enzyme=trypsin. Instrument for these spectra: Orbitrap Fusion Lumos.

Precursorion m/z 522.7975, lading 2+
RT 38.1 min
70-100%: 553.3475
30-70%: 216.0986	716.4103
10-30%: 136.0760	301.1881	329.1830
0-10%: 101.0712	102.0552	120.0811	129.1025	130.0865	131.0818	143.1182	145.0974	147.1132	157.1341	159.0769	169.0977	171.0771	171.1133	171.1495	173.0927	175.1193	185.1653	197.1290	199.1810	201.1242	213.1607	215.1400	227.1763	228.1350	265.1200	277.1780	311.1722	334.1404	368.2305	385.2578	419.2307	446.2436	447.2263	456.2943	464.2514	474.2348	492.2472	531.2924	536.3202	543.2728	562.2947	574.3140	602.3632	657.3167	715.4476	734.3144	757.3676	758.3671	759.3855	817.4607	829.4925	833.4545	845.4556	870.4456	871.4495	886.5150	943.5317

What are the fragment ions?
175.12 → y1
385.26 → y3
456.29 → y4
553.35 → y5
277.18 → y5++
716.41 → y6
829.49 → y7
886.52 → y8
943.53 → y9
159.08 → b2
216.10 → b3
329.18 → b4
492.25 → b5
368.23 → y3-NH3
536.32 → y5-NH3
311.17 → b4-H2O
474.23 → b5-H2O
131.08 → a2
301.19 → a4
464.25 → a5
143.12 → internal GL-CO
169.10 → internal PA
171.11 → internal GL
228.14 → internal GGL
136.08 → Y immonium

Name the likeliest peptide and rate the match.
TGGLYPAPLR, secure

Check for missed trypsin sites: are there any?
No, none.

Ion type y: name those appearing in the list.
y1, y3, y4, y5, y6, y7, y8 and y9.

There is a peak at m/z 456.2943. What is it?
You are looking at y4 at m/z 456.2943, which corresponds to the last 4 residues (APLR), charge 1+.

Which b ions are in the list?
b2, b3, b4 and b5.